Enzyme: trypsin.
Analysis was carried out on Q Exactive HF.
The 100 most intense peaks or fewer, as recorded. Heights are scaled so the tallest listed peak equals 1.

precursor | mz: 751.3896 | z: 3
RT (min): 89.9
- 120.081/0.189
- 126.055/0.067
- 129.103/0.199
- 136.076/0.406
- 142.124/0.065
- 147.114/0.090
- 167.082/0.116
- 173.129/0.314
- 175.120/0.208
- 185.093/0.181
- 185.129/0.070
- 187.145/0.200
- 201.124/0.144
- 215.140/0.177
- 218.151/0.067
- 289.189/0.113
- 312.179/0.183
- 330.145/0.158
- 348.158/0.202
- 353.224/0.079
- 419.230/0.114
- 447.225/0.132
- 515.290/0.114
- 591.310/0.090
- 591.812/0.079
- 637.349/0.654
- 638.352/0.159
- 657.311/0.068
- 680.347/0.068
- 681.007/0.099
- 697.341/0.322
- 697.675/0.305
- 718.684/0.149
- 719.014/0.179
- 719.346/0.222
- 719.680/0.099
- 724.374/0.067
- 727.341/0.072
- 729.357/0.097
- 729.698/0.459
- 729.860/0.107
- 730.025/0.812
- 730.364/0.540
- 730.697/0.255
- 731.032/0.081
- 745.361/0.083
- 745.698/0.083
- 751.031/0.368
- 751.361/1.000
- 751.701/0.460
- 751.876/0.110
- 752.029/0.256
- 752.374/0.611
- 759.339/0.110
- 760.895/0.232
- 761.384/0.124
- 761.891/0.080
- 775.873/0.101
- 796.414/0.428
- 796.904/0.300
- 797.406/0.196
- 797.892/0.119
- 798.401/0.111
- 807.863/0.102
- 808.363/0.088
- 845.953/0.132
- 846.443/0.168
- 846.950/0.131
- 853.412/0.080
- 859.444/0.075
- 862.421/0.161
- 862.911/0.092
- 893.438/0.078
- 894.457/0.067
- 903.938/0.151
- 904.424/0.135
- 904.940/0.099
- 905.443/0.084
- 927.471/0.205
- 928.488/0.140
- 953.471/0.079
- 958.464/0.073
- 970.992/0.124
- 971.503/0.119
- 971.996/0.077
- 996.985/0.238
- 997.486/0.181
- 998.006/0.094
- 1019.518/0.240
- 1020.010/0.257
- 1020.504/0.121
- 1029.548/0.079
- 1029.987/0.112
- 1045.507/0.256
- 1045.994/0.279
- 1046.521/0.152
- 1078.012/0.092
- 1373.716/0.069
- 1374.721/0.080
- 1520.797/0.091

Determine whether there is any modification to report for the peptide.
Modifications to report: none.

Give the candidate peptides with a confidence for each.
ITPSYVAFTQDGERLIGDAAK
Assignment confidence: firm, 99%
Close rivals: none

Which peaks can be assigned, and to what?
[(147.11, "y(1) +K"), (218.15, "y(2) +A"), (289.19, "y(3) +A"), (515.29, "y(10)^2"), (1373.72, "y(13) +TQD"), (1520.80, "y(14) +F"), (760.90, "y(14)^2"), (796.41, "y(15)^2 +A"), (845.95, "y(16)^2 +V"), (927.47, "y(17)^2 +Y"), (970.99, "y(18)^2 +S"), (1019.52, "y(19)^2 +P"), (215.14, "b(2) +IT"), (129.10, "y(1)-18"), (201.12, "y(2)-17"), (187.15, "a(2)"), (330.15, "int(PSY-18)"), (348.16, "int(PSY)"), (419.23, "int(VAFT)"), (447.23, "int(PSYV)"), (120.08, "imm F"), (136.08, "imm Y"), (1374.72, "y(13) M+1")]

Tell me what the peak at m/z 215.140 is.
The peak at m/z 215.140 comes from b(2), that is, the first 2 residues (IT), charge 1+.